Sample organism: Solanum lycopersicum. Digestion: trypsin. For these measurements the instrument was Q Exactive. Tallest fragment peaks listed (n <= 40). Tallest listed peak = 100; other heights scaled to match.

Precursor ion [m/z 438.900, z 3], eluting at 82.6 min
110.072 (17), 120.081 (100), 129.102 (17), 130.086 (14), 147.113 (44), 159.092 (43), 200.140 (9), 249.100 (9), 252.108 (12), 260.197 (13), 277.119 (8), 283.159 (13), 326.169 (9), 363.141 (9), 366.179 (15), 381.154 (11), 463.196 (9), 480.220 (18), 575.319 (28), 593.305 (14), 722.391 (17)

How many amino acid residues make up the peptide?
10 amino acid residues.

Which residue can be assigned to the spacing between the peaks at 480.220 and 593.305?
A residue mass of 113.084, that of leucine or isoleucine (L/I), matches the observed gap of 113.085.

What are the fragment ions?
  147.113 y1 +K
  260.197 y2 +L
  575.319 y4 +EW
  722.391 y5 +F
  366.179 b3 +VEH
  480.220 b4 +N
  593.305 b5 +L
  129.102 y1-H2O
  130.086 y1-NH3
  463.196 b4-NH3
  252.108 int HN
  277.119 int FE
  363.141 int EHN-H2O
  381.154 int EHN
  110.072 Imm-H
  120.081 Imm-F
  159.092 Imm-W

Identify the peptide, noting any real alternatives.
#1 VEHNLFEWLK, probability 99%

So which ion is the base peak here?
m/z 120.081 corresponds to Imm-F, i.e. the immonium ion of phenylalanine.

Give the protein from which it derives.
ER membrane protein complex subunit 1 (A0A3Q7HWY2), residues 434 to 443.

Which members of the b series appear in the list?
b3, b4 and b5.

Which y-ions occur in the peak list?
y1, y2, y4 and y5.